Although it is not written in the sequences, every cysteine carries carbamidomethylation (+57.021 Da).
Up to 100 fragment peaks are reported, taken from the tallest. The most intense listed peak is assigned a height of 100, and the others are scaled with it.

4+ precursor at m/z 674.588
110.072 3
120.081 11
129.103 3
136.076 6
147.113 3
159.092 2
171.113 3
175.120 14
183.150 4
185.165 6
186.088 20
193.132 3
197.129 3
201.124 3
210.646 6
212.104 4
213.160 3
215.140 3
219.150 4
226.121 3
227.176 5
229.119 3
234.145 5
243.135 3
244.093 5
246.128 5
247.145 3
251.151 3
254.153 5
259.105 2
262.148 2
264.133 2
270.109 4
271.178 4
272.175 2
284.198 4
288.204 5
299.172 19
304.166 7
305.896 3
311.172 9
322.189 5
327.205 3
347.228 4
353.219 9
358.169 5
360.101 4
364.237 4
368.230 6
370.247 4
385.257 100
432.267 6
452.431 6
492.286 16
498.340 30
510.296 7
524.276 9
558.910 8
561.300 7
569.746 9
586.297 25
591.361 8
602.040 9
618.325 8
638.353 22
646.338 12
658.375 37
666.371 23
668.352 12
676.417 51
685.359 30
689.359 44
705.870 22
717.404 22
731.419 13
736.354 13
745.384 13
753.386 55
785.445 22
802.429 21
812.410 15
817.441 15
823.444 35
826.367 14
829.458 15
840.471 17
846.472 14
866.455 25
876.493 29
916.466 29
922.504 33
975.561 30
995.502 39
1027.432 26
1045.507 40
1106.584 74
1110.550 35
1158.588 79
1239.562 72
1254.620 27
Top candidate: ANLVDDESCVALHLLESGNCIPLR
Reliability: good, 90%
Bond coverage: 11 of 23
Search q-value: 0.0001
Protein match: IMC sub-compartment protein ISP1 (BN1205_073560, B9PKK4)
Position in protein: 134-157
Taxon: Toxoplasma gondii
Precursor neutral mass: 2694.323 Da
Residues whose order the peaks leave open: A1-N2, V4-C9, V10-L14, S17-N19
Peaks accounted for: 175.120 = y1, 288.204 = y2, 385.257 = y3, 193.132 = y3²⁺, 498.340 = y4, 658.375 = y5, 916.466 = y8, 1045.507 = y9, 1158.588 = y10, 846.472 = y15²⁺, 186.088 = b2, 299.172 = b3, 368.230 = y3-NH3, 812.410 = y7-NH3, 826.367 = b8-H2O, 271.178 = a3, 259.105 = int. SGN, 284.198 = int. VAL, 322.189 = int. ALH, 327.205 = int. NLV, 364.237 = int. LHL, 110.072 = H immonium
Further peaks fit a co-eluting peptide: VFGAPNVVEDEIDQYLSK [z=3] - 147.113 = y1, 234.145 = y2, 247.145 = b2, 304.166 = b3, 347.228 = y3, 510.296 = y4, 586.297 = b6, 638.353 = y5, 995.502 = y8

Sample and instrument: The study's record names Homo sapiens and Toxoplasma gondii RH. The sample: strain: RH AP2XII-1 mAID / AP2XI-2 mAID; material: infected human foreskin fibroblast cells; genotype: AP2XII-1 and AP2XI-2 conditional double knockdown (auxin-inducible degron); treatment: indole-3-acetic acid (AP2 depletion); time: 48 h; medium: DMEM with 10% fetal bovine serum. The digestion used trypsin. The mass spectrometer used for acquisition was Q Exactive HF.